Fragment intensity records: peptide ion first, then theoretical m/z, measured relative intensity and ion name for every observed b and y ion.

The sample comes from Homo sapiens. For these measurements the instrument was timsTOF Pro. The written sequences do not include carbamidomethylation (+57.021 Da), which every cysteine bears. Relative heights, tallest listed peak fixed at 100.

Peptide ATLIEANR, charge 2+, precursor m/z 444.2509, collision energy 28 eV
(289.162,27) y2+
(360.199,5) y3+
(489.242,23) y4+
(602.326,100) y5+
(715.410,26) y6+

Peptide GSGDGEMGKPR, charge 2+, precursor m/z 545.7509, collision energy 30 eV
(272.172,33) y2+
(400.267,44) y3+
(457.288,38) y4+
(588.329,65) y5+
(634.214,58) b7+
(717.371,30) y6+
(774.393,83) y7+
(889.420,100) y8+
(946.441,83) y9+
(1033.473,65) y10+

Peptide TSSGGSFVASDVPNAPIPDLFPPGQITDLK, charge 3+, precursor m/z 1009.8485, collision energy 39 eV
(477.194,67) b6+
(484.774,100) y9++
(558.308,76) y10++
(720.890,67) y13++
(723.331,34) b8+
(774.436,52) y7+
(794.368,50) b9+
(825.959,63) y15++
(871.488,90) y8+
(967.025,58) y18++
(968.541,89) y9+
(1095.495,34) b12+
(1115.609,50) y10+
(1306.591,49) b14+
(1377.628,42) b15+
(1440.773,37) y13+
(1587.765,26) b17+

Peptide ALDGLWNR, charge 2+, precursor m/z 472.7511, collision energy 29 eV
(475.241,25) y3+
(588.325,23) y4+
(645.347,22) y5+
(760.374,100) y6+
(873.458,12) y7+

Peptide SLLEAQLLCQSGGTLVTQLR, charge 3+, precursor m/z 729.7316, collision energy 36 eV
(443.250,51) b4+
(514.287,82) b5+
(517.309,40) y4+
(616.378,50) y5+
(660.340,100) y12++
(729.462,58) y6+
(755.430,58) b7+
(830.509,63) y7+
(887.531,20) y8+
(944.552,44) y9+
(1028.544,53) b9+
(1031.584,32) y10+

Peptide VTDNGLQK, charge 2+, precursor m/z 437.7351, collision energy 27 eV
(275.171,58) y2+
(445.277,30) y4+
(559.320,54) y5+
(674.347,89) y6+
(775.394,100) y7+

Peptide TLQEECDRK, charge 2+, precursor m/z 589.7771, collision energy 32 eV
(343.198,100) b3+
(578.271,94) y4+
(707.314,66) y5+
(836.357,85) y6+
(964.415,44) y7+

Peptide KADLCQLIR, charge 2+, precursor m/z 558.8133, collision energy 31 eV
(288.203,25) y2+
(315.166,41) b3+
(401.287,37) y3+
(428.250,47) b4+
(529.346,33) y4+
(588.281,16) b5+
(689.376,56) y5+
(716.340,26) b6+
(802.460,48) y6+
(829.424,44) b7+
(917.487,60) y7+
(942.508,27) b8+
(988.524,100) y8+

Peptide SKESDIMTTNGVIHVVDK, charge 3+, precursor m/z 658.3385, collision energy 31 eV
(345.177,62) b3+
(361.208,57) y3+
(433.758,100) y8++
(460.277,45) y4+
(547.236,62) b5+
(597.336,80) y5+
(660.320,50) b6+
(710.420,50) y6+
(757.369,62) b14++
(791.360,51) b7+
(806.904,53) b15++
(809.488,76) y7+
(856.438,71) b16++
(866.509,55) y8+
(892.408,37) b8+
(993.456,35) b9+